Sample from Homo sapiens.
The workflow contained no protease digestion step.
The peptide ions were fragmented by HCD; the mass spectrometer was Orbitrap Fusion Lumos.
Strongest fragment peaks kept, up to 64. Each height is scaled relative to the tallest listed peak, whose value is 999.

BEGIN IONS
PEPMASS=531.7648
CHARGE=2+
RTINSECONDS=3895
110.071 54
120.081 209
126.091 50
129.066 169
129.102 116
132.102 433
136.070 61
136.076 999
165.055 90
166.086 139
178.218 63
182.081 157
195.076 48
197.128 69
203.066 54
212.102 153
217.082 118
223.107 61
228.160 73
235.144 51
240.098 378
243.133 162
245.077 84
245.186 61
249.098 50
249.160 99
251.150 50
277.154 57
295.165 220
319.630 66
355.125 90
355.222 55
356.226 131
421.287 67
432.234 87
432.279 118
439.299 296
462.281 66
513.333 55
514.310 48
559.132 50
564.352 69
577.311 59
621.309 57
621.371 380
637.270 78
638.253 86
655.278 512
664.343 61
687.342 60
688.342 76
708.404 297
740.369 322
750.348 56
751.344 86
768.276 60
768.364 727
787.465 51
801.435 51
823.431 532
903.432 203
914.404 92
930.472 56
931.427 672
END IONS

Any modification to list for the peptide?
Yes, cyclisation to pyroglutamate on the N-terminus.

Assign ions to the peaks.
132.102: y1, 295.165: y2, 564.352: y4, 621.371: y5, 708.404: y6, 823.431: y7, 240.098: b2, 355.125: b3, 655.278: b6, 768.364: b7, 931.427: b8, 277.154: y2-18, 637.270: b6-18, 638.253: b6-17, 319.630: b6-17^2, 750.348: b7-18, 751.344: b7-17, 914.404: b8-17, 212.102: a2, 740.369: a7, 903.432: a8, 203.066: DS internal, 136.076: immonium Y

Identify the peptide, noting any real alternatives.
{"[-17.0265]-QQDSGRLYL": "99%"}